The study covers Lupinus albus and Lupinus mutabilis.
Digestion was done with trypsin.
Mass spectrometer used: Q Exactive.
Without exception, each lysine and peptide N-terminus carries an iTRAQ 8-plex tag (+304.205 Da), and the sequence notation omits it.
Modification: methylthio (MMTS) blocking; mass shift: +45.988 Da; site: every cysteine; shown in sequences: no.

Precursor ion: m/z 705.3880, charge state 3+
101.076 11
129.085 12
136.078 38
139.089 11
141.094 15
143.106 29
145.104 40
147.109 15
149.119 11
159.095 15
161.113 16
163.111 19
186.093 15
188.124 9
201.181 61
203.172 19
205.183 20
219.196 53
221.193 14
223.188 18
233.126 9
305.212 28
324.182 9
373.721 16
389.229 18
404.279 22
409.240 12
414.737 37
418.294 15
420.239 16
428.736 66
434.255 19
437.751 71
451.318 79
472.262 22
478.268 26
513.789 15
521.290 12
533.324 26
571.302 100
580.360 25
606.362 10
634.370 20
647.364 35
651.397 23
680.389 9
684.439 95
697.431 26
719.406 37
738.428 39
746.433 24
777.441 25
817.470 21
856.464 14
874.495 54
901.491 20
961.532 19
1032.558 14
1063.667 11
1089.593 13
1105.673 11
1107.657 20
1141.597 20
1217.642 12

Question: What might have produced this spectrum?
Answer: EVWHVADVPPNDK (confidence 0.99)

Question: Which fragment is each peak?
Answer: 451.318 y1; 680.389 y3; 777.441 y4; 389.229 y4^2; 874.495 y5; 437.751 y5^2; 434.255 b1; 533.324 b2; 719.406 b3; 856.464 b4; 428.736 b4^2; 478.268 b5^2; 513.789 b6^2; 1141.597 b7; 571.302 b7^2; 305.212 tag ion

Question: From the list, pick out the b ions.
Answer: b1, b2, b3, b4, b5, b6 and b7.

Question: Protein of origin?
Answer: Putative oxysterol-binding protein (Lalb_Chr01g0003621, A0A6A4R396, Lupinus albus), residues 316 to 328 (other genes whose proteins hold it: 2).

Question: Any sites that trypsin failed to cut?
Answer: No missed cleavages.